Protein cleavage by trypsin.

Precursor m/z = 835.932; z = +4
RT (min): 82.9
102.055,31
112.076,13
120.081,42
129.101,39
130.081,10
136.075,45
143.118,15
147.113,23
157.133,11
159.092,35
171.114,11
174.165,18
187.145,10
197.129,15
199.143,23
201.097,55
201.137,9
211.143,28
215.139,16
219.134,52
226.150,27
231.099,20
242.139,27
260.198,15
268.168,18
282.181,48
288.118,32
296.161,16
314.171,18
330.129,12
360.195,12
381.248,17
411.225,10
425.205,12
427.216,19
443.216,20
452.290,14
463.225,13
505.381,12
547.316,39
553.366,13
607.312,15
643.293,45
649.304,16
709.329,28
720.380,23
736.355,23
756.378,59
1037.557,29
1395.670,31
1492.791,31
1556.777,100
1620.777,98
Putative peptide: EAIEAEIPLAVAITEGIPQHDM(+15.99)LYIAEM(+15.99)LK
Estimated probability: 0.90
Mods: oxidation on M22 and oxidation on M28
Share of listed intensity explained: 53%
Cleavages seen: 10 of 29
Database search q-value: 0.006
Order not fixed by the main ion series: E1-I3, A5-E6, P8-A10, V11-I17, P18-Q19, H20-I25, A26-M28
Peak labels:
| m/z | ion |
|---|---|
| 102.06 | a1 |
| 129.10 | y1-H2O |
| 136.08 | imm Y |
| 147.11 | y1 |
| 260.20 | y2 |
| 268.17 | internal-GIP |
| 282.18 | internal-PLA |
| 288.12 | internal-TEG |
| 296.16 | b3-H2O |
| 314.17 | b3 |
| 330.13 | internal-EAE |
| 381.25 | internal-PLAV |
| 411.23 | internal-AEIP |
| 425.21 | b4-H2O |
| 443.22 | b4 |
| 452.29 | internal-PLAVA |
| 607.31 | y5 |
| 643.29 | b6 |
| 756.38 | b7 |
| 1037.56 | b10 |
| 1395.67 | y11 |
| 1556.78 | y13-CH4SO |
| 1620.78 | y13 |